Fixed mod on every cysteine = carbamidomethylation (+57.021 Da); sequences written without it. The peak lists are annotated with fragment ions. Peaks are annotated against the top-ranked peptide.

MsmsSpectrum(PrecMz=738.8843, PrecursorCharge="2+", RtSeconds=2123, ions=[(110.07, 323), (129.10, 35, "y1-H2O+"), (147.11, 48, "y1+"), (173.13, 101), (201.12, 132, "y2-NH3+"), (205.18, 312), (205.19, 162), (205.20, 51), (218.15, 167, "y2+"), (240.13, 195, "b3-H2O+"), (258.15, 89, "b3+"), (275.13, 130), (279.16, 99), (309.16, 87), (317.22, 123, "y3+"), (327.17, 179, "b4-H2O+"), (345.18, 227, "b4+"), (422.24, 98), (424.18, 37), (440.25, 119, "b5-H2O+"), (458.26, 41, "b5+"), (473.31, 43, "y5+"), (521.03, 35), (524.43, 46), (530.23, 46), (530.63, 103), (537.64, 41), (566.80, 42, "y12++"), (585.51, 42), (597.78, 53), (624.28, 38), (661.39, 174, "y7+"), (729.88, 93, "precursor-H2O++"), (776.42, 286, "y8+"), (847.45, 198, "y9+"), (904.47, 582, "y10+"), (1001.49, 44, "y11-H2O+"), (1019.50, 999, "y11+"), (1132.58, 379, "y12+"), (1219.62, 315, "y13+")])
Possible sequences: {"GSLSLDGADSTGVVAK": "very high"}
Chemical formula: C61H105N17O25
Theoretical neutral mass: 1475.7468 Da
Mass error: +4.9 ppm
Cleavages seen: 11 of 15
Protein: Transcription intermediary factor 1-beta (TRIM28, Q13263)
Residues the ladder does not order: G1-L3, S10-T11, G12-V13

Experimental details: Derived from Homo sapiens. Sample conditions: strain: U2OS; material: cells; method: Q Exactive HF; fraction: F4. Fragmented by HCD.